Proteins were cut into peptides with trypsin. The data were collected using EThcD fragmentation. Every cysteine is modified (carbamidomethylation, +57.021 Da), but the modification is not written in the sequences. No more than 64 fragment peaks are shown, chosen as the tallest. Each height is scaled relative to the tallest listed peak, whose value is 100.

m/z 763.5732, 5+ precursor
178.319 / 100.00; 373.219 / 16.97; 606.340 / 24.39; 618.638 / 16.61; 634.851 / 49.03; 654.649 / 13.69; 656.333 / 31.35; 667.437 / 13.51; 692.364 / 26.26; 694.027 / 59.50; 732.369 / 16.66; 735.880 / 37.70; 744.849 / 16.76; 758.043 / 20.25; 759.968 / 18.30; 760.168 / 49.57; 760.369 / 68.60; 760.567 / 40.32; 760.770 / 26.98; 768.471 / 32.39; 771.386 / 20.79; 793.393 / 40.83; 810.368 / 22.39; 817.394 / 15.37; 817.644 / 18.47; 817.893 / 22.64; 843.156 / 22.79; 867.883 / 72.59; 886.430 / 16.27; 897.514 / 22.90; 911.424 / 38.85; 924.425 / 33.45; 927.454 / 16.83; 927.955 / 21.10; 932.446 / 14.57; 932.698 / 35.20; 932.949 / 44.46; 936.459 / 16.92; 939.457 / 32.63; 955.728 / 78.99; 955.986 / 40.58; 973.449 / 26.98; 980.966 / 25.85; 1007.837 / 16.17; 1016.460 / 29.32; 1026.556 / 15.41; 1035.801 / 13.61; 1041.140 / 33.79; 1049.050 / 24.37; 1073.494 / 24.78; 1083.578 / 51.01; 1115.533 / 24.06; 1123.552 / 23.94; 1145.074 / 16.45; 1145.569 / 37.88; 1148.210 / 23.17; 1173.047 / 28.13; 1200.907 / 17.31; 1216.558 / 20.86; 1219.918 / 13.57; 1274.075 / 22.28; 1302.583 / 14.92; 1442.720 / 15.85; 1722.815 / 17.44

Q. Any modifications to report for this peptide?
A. No, none to report.

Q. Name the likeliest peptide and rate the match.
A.
1. AQGVKPLGEEGKGDSDWVLLDMDDVIVHMMTSNAR: 99%

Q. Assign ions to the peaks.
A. 373.22 = c_4, 606.34 = c_12²⁺, 618.64 = b_18³⁺, 634.85 = c_13²⁺, 656.33 = b_19³⁺, 692.36 = c_14²⁺, 694.03 = b_20³⁺, 732.37 = b_21³⁺, 735.88 = c_15²⁺, 744.85 = y_13²⁺, 759.97 = p-H2O⁵⁺, 760.17 = p-NH3⁵⁺, 760.37 = p-NH3⁵⁺ iso1, 760.57 = p-NH3⁵⁺ iso2, 760.77 = p-NH3⁵⁺ iso3, 768.47 = c_8, 793.39 = c_16²⁺, 867.88 = y_15²⁺, 886.43 = c_17²⁺, 897.51 = c_9, 911.42 = z_24³⁺, 924.43 = y_16²⁺, 927.45 = b_18²⁺, 927.96 = b_18²⁺ iso1, 973.45 = z_26³⁺, 980.97 = y_17²⁺, 1007.84 = c_28³⁺, 1016.46 = z_27³⁺, 1026.56 = c_10, 1049.05 = c_20²⁺, 1083.58 = c_11, 1115.53 = z_19²⁺, 1148.21 = z_31³⁺, 1173.05 = z_20²⁺, 1216.56 = z_21²⁺, 1274.08 = z_22²⁺, 1302.58 = z_23²⁺, 1442.72 = c_27²⁺

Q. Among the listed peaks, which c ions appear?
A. c4, c8, c9, c10, c11, c12, c13, c14, c15, c16, c17, c20, c27 and c28.

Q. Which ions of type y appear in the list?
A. y13, y15, y16 and y17.